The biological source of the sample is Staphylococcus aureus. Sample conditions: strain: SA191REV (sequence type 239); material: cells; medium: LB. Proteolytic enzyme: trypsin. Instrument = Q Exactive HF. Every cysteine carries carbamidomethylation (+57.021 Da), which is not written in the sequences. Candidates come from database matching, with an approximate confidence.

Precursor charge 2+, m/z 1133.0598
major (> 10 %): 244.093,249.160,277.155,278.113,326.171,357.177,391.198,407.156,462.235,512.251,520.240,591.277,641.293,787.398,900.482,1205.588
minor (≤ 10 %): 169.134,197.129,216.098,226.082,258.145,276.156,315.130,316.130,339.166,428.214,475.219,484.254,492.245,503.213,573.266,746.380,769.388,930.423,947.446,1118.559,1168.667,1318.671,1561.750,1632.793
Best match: IYNEIANEISSMIPVEWEK (good, 95%); else LYNEIANEISSMIPVEWEK (speculative, 5%)
I/L variants: identical fragment masses.
Modifications: none | Monoisotopic mass: 2264.1035 Da | Error: +0.7 ppm | Matched intensity: 95% | Backbone bonds with an ion: 13 of 18 | Stretches of unproven order: I1-Y2, N7-E8, S11-M12, P14-V15, E18-K19
Fragment ions (top candidate): {"276.156": "y2", "462.235": "y3", "591.277": "y4", "787.398": "y6", "900.482": "y7", "1118.559": "y9", "1205.588": "y10", "1318.671": "y11", "1561.750": "y13", "1632.793": "y14", "277.155": "b2", "391.198": "b3", "520.240": "b4", "947.446": "b8", "258.145": "y2-H2O", "573.266": "y4-H2O", "769.388": "y6-H2O", "503.213": "b4-NH3", "930.423": "b8-NH3", "249.160": "a2", "492.245": "a4", "169.134": "int. PV-CO", "197.129": "int. PV", "216.098": "int. NE-CO", "226.082": "int. NE-H2O", "244.093": "int. NE", "278.113": "int. YN", "315.130": "int. ANE", "316.130": "int. EW", "326.171": "int. PVE", "339.166": "int. NEI-H2O", "357.177": "int. NEI", "407.156": "int. YNE", "428.214": "int. NEIA", "512.251": "int. PVEW", "641.293": "int. PVEWE"}